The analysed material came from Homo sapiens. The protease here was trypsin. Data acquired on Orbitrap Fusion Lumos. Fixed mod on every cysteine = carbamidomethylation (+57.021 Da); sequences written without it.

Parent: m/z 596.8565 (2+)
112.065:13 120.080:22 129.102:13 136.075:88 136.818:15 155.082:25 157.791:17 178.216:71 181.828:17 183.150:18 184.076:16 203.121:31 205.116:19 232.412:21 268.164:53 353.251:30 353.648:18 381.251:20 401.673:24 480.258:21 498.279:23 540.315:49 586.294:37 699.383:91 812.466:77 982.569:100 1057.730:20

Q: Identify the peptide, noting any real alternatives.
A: LPGLILYTFR
Match confidence: 99%

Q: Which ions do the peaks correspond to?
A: 982.57 [y8+], 699.38 [y5+], 136.08 [imm Y], 812.47 [y6+], 268.16 [b3+], 540.32 [y9++], 586.29 [y4+], 353.25 [a4+], 155.08 [internal PG], 120.08 [imm F], 381.25 [b4+], 183.15 [a2+]

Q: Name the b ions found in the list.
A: b3 and b4.